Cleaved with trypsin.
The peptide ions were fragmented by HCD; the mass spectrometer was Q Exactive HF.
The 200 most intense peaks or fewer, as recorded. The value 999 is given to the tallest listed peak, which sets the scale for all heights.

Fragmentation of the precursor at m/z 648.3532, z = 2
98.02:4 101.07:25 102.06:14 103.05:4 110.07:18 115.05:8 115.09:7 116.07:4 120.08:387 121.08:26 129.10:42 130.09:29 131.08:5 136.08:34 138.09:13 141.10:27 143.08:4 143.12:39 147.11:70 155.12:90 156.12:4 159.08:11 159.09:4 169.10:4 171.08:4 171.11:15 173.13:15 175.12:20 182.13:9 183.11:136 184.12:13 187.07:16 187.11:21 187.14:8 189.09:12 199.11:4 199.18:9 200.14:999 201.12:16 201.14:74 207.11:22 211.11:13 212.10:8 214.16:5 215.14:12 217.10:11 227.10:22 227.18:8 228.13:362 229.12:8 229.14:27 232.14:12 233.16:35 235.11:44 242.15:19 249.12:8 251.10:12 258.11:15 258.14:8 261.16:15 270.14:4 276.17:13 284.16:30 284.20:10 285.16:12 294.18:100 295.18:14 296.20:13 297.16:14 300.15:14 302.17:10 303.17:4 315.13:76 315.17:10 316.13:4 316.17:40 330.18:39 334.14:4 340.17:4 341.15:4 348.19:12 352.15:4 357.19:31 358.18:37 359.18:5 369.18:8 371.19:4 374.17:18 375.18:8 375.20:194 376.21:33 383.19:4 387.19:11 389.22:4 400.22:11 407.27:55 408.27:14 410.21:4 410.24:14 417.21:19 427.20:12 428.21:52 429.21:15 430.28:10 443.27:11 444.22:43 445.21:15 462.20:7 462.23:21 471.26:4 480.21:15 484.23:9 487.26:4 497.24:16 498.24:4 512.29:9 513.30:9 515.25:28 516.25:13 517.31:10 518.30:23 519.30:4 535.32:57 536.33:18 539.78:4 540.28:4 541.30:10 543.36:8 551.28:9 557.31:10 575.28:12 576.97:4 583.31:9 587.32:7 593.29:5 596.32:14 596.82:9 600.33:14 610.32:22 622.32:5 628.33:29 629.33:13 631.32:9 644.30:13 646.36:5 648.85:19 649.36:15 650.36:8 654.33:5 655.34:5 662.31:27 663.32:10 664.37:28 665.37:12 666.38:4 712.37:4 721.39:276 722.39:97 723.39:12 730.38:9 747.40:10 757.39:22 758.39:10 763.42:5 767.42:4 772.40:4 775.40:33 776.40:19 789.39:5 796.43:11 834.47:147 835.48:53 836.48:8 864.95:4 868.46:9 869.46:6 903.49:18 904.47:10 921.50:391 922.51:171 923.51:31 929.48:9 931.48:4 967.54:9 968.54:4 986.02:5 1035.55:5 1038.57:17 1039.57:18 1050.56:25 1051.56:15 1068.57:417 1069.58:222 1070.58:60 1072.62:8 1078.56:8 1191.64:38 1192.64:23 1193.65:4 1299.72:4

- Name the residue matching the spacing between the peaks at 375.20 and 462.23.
  Peak-to-peak difference 87.03; matches serine (S), residue mass 87.03.

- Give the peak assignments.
  y(1) (147.11), y(2) (294.18), y(3) (407.27), y(4) (535.32), y(5) (664.37), y(6) (721.39), y(7) (834.47), y(8) (921.50), y(9) (1068.57), b(2) (228.13), b(3) (375.20), b(4) (462.23), y(1)-H2O (129.10), y(1)-NH3 (130.09), y(2)-H2O (276.17), y(4)-H2O (517.31), y(4)-NH3 (518.30), y(5)-H2O (646.36), y(8)-H2O (903.49), y(8)-NH3 (904.47), y(9)-H2O (1050.56), b(2)-NH3 (211.11), b(3)-H2O (357.19), b(3)-NH3 (358.18), b(4)-H2O (444.22), b(4)-NH3 (445.21), b(5)-H2O (557.31), a(2) (200.14), int. LG-CO (143.12), int. GE-CO (159.08), int. LG (171.11), int. SL-CO (173.13), int. SL-H2O (183.11), int. GE (187.07), int. SL (201.12), int. FS-CO (207.11), int. QI-CO (214.16), int. FS-H2O (217.10), int. LF-CO (233.16), int. FS (235.11), int. QI (242.15), int. EQ (258.11), int. SLG (258.14), int. LF (261.16), int. LGE (300.15), int. GEQ (315.13), int. LFS-H2O (330.18), int. LFS (348.19), int. EQI (371.19), int. SLGE (387.19), int. QIF (389.22), int. LGEQ (428.21), imm Q (101.07), imm E (102.06), imm F (120.08), imm F M+1 (121.08), int. SL-H2O M+1 (184.12), a(2) M+1 (201.14), b(2) M+1 (229.14), y(2) M+1 (295.18), int. GEQ M+1 (316.13), b(3)-NH3 M+1 (359.18), b(3) M+1 (376.21), y(3) M+1 (408.27), int. LGEQ M+1 (429.21), y(4)-NH3 M+1 (519.30), y(4) M+1 (536.33), y(5) M+1 (665.37), y(5) M+2 (666.38), y(6) M+1 (722.39), y(6) M+2 (723.39), y(7) M+1 (835.48), y(7) M+2 (836.48), y(8) M+1 (922.51), y(8) M+2 (923.51), y(9)-H2O M+1 (1051.56), y(9) M+1 (1069.58), y(9) M+2 (1070.58)

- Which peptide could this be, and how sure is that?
  NLFSLGEQIFK
ID confidence: 0.99